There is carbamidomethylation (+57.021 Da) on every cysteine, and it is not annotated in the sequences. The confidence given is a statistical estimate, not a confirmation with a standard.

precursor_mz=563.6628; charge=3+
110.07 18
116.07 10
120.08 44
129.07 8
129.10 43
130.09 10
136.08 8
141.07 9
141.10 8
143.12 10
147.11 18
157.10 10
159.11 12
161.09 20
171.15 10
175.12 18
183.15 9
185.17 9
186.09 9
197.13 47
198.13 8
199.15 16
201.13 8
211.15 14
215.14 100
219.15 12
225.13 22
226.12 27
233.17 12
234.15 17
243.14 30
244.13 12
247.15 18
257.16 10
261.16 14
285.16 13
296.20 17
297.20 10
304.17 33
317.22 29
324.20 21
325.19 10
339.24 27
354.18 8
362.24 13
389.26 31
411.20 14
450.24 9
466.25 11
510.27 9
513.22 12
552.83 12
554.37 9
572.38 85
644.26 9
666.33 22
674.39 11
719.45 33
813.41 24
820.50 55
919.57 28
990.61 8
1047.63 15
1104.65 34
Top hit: ELVGSVGGAVTFPLKSK
Certainty: 0.99
Modifications: none; Elemental formula: C77H129N19O23; Calculated monoisotopic mass: 1687.9509 Da; Share of listed intensity explained: 59%; Bond coverage: 12 of 16; Protein: SLAM family member 7 (SLAMF7, Q9NQ25); Position in protein: 28-44; Measured neutral mass: 1687.967 Da
Peaks accounted for: imm(F) (120.08), internal GA (129.07), y1-18 (129.10), y1-17 (130.09), y1 (147.11), internal VG (157.10), internal PL-28 (183.15), internal GGA (186.09), internal VT (201.13), internal PL (211.15), a2 (215.14), b2-18 (225.13), internal VGS-18 (226.12), y2 (234.15), b2 (243.14), internal VGS (244.13), internal VGGA (285.16), b3-18 (324.20), internal PLK (339.24), y3 (362.24), y11(2+) (552.83), y5-18 (554.37), y5 (572.38), y14(2+) (674.39), y6 (719.45), y7 (820.50), y8 (919.57), y9 (990.61), y10 (1047.63), y11 (1104.65)

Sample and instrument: Taxon: Homo sapiens. Proteolytic enzyme: trypsin. Frag. method: HCD.